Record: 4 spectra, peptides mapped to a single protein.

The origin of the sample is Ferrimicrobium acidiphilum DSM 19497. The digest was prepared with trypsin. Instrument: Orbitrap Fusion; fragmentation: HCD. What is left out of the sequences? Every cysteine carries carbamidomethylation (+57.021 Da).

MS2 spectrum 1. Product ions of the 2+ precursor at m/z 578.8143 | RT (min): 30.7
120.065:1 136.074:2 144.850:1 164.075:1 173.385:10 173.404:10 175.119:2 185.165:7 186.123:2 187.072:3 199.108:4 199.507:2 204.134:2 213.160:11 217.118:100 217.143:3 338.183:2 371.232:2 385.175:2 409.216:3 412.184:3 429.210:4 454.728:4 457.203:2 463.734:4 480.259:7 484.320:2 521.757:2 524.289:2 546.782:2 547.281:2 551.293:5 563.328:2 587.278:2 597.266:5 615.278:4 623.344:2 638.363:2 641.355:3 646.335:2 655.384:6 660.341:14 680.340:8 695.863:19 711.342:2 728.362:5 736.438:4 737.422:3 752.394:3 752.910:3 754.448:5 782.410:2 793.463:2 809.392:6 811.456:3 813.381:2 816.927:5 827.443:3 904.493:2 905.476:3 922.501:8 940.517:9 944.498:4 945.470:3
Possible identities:
  VLIGTNGVGEPT (prob. 99%)
Fragment ions: 120.065 is y1 | 185.165 is a2 | 187.072 is GE internal | 199.108 is y2-H2O | 213.160 is b2 | 217.118 is y2 | 385.175 is y4-H2O | 484.320 is b5 | 638.363 is b7-NH3 | 655.384 is b7 | 736.438 is b8-H2O | 737.422 is b8-NH3 | 754.448 is b8 | 793.463 is b9-H2O | 811.456 is b9 | 813.381 is y9-H2O | 922.501 is b10-H2O | 940.517 is b10

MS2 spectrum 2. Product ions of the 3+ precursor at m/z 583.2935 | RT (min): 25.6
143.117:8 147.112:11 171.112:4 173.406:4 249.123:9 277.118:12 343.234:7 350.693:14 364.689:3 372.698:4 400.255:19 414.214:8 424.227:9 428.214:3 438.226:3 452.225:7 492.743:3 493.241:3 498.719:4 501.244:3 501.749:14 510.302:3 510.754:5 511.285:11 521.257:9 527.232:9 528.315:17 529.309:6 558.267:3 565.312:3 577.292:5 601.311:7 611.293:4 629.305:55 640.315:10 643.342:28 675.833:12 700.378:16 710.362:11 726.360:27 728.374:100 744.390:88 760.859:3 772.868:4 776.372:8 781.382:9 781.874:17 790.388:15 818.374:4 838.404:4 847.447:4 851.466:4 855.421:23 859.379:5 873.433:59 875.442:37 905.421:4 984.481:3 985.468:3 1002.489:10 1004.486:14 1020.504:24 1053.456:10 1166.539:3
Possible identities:
  YLHSGAVFQ(deam)TDQGPVK (prob. 99%)
Fragment ions: 143.117 is AV-CO internal | 147.112 is y1 | 171.112 is AV internal | 249.123 is FQ(deam)-CO internal | 277.118 is FQ(deam) internal | 343.234 is y3 | 364.689 is b7^2+ | 372.698 is y7^2+ | 400.255 is y4 | 414.214 is b3 | 428.214 is y8-H2O^2+ | 438.226 is b8^2+ | 501.244 is b4 | 501.749 is y9-H2O^2+ | 510.754 is y9^2+ | 511.285 is y5-NH3 | 528.315 is y5 | 558.267 is b5 | 577.292 is prec-H2O^3+ | 601.311 is a6 | 611.293 is b6-H2O | 629.305 is b6 | 643.342 is y6 | 700.378 is a7 | 710.362 is b7-H2O | 728.374 is b7 | 744.390 is y7 | 847.447 is a8 | 855.421 is y8-H2O | 873.433 is y8 | 875.442 is b8 | 1002.489 is y9-H2O | 1004.486 is b9 | 1020.504 is y9

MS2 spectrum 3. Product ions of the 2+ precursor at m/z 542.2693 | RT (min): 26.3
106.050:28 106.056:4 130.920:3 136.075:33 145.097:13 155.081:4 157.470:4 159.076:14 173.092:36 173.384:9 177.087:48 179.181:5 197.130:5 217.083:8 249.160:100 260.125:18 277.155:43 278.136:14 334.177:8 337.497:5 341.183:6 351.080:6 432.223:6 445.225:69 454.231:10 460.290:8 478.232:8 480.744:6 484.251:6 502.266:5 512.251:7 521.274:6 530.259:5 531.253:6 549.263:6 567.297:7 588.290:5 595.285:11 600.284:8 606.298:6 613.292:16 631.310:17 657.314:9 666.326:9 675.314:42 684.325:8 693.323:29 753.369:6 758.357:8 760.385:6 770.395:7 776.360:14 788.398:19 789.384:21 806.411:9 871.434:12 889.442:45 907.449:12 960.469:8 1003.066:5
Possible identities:
  LYGGSAGSITAS (prob. 99%)
Fragment ions: 106.050 is y1 | 136.075 is imm(Y) | 145.097 is TA-CO internal | 155.081 is TA-H2O internal | 159.076 is y2-H2O | 173.092 is TA internal | 177.087 is y2 | 249.160 is a2 | 260.125 is y3-H2O | 277.155 is b2 | 278.136 is y3 | 334.177 is b3 | 478.232 is b5 | 521.274 is a6 | 531.253 is b6-H2O | 549.263 is b6 | 606.298 is b7 | 675.314 is b8-H2O | 693.323 is b8 | 788.398 is b9-H2O | 789.384 is y10-H2O | 806.411 is b9 | 889.442 is b10-H2O | 907.449 is b10 | 960.469 is b11-H2O

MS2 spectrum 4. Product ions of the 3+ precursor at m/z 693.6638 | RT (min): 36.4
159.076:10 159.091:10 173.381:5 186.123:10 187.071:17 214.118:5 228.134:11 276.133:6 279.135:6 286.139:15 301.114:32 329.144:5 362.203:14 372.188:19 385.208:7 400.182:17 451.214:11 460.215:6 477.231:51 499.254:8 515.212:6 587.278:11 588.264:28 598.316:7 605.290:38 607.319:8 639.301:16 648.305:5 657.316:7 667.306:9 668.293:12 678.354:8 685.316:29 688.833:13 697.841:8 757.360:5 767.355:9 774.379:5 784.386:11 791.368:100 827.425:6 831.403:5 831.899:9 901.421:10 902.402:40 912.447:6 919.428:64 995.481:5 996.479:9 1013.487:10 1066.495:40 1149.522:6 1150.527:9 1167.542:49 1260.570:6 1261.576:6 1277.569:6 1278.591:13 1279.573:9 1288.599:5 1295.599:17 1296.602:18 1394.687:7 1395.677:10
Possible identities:
  GENVDGIVQTFQWQN(deam)GGTK (prob. 99%)
Fragment ions: 159.076 is a2 | 159.091 is imm(W) | 186.123 is NV-CO internal | 187.071 is b2 | 214.118 is NV internal | 228.134 is VQ internal | 276.133 is FQ internal | 286.139 is DGI internal | 301.114 is b3 | 329.144 is NVD internal | 362.203 is y4 | 372.188 is a4 | 385.208 is VDGI internal | 400.182 is b4 | 451.214 is y8-H2O^2+ | 460.215 is y8^2+ | 477.231 is y5 | 515.212 is b5 | 587.278 is y6-H2O | 588.264 is y6-NH3 | 605.290 is y6 | 639.301 is y11-H2O^2+ | 648.305 is y11^2+ | 657.316 is a7 | 667.306 is b7-H2O | 668.293 is b7-NH3 | 685.316 is b7 | 688.833 is y12-H2O^2+ | 697.841 is y12^2+ | 767.355 is b8-NH3 | 774.379 is y14-NH3^2+ | 784.386 is b8 | 791.368 is y7 | 831.403 is y15-H2O^2+ | 831.899 is y15-NH3^2+ | 901.421 is y8-H2O | 902.402 is y8-NH3 | 912.447 is b9 | 919.428 is y8 | 995.481 is b10-H2O | 1013.487 is b10 | 1066.495 is y9 | 1149.522 is y10-H2O | 1150.527 is y10-NH3 | 1167.542 is y10 | 1278.591 is y11-NH3 | 1295.599 is y11 | 1296.602 is y11 13C | 1394.687 is y12

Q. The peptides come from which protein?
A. Leucine-binding protein domain-containing protein (FEAC_09740, A0A0D8FYA6).

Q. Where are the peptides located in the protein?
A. VLIGTNGVGEPT (279-290), LYGGSAGSITAS (328-339), YLHSGAVFQTDQGPVK (368-383), GENVDGIVQTFQWQNGGTK (388-406).

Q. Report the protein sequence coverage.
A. A total of 59 of 428 residues (14%).